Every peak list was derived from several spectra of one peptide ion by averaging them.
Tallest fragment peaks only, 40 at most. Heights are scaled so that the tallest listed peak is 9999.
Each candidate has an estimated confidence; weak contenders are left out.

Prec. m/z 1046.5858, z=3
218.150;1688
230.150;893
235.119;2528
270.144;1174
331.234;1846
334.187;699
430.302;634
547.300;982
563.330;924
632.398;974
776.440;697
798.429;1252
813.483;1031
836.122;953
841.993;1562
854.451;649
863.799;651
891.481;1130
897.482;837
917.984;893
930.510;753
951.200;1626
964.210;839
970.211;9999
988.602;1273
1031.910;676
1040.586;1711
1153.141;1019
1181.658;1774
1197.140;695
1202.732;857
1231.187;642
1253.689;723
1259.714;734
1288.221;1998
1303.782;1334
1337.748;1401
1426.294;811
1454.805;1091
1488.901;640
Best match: TKPHVNVGTIGHVDH[Carbamidomethyl]GKTTLTAAITTVLAK
Reliability: uncertain
Runners-up: TKPHVNVGTIGH[Carbamidomethyl]VDHGKTTLTAAITTVLAK (uncertain); TKPHVNVGTIGHVD[Carbamidomethyl]HGKTTLTAAITTVLAK (outside chance); TKPHVNVGTIGHVDHGK[Carbamidomethyl]TTLTAAITTVLAK (outside chance)
Annotation (best match): 218.150: y2, 230.150: b2, 235.119: int. PH, 331.234: y3, 334.187: int. PHV, 430.302: y4, 547.300: int. PHVNV, 563.330: b5, 632.398: y6, 776.440: b7, 841.993: y16^2+, 917.984: b17^2+, 970.211: y28^3+, 988.602: y10, 1040.586: precursor-18^3+, 1153.141: y22^2+, 1181.658: y23^2+, 1197.140: b23^2+, 1202.732: y12, 1231.187: y24^2+, 1253.689: b24^2+, 1288.221: y25^2+, 1303.782: y13, 1337.748: y26^2+, 1454.805: y28^2+, 1488.901: y15

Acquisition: Origin (species): Escherichia coli. How were the ions fragmented? By HCD.